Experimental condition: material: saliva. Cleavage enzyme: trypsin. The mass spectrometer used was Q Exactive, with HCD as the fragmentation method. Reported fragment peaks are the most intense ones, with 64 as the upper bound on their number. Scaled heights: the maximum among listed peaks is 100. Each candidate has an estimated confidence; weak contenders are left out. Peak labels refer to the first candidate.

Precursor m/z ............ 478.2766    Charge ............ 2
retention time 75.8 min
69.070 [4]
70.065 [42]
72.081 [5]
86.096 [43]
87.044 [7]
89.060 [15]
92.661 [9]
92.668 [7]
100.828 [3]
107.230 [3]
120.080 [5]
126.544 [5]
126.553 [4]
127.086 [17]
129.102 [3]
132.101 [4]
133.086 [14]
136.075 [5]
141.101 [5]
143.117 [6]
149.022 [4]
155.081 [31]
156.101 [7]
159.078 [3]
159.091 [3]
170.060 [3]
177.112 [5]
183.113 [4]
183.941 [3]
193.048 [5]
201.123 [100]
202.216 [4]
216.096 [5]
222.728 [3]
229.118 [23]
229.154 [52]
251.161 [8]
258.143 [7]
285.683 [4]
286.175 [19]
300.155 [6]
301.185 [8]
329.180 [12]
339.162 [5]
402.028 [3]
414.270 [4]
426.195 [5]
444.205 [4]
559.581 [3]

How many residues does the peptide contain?
A total of 10 residues.

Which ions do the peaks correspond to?
132.10  y1
229.15  y2
286.18  y3
229.12  b2
300.16  b3
444.21  b5
426.20  b5-H2O
201.12  a2
127.09  GP-CO internal
155.08  GP internal
216.10  ASG internal
258.14  SGL internal
329.18  IASG internal
70.07  P immonium
86.10  L/I immonium

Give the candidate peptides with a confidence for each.
DIASGLIGPL
Confidence in the match: confident